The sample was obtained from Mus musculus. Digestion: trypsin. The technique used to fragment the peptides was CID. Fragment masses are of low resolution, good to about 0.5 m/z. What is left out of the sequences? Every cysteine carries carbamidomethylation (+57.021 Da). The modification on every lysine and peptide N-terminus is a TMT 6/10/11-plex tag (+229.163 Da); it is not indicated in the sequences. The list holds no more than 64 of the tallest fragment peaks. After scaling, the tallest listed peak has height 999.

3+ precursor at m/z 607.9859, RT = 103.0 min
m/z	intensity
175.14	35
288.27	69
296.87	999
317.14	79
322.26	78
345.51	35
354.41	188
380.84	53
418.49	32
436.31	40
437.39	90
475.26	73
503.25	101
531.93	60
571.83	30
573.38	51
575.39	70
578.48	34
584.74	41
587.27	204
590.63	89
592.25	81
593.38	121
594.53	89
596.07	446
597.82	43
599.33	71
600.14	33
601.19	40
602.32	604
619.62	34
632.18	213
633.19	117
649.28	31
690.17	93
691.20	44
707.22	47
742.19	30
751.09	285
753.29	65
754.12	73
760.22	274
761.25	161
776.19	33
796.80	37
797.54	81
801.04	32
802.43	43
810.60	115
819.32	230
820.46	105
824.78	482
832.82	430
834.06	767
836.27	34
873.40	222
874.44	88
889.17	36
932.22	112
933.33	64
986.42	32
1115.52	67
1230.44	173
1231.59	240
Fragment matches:
* 175.14 = y1
* 322.26 = y2
* 592.25 = y4
* 296.87 = y4++
* 707.22 = y5
* 836.27 = y6
* 418.49 = y6++
* 531.93 = y8++
* 596.07 = y9++
* 753.29 = y11++
* 317.14 = b1
* 503.25 = b2
* 632.18 = b3
* 760.22 = b4
* 873.40 = b5
* 437.39 = b5++
* 986.42 = b6
* 1115.52 = b7
* 1230.44 = b8
* 751.09 = b10++
* 824.78 = b11++
* 690.17 = y5-NH3
* 819.32 = y6-NH3
* 587.27 = y9-NH3++ or y9-H2O++
* 633.19 = b3 isotope
* 691.20 = y5-NH3 isotope
* 761.25 = b4 isotope
* 820.46 = y6-NH3 isotope
* 874.44 = b5 isotope
Match: SWEQLLEDNRFR (confidence 99%)
Modified residues: only the fixed ones
Molecular formula: C78[13C]4H125N22[15N]O24
Theoretical neutral mass: 1820.9372 Da
Precursor error: -0.7 ppm
Explained intensity: 56%
Bonds covered: 10 of 11
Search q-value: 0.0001
Source protein: tRNA (34-2'-O)-methyltransferase regulator WDR6 (Wdr6, Q99ME2)
Residues: 380-391
Measured neutral mass: 1820.936 Da
Order taken from the database: N9-R10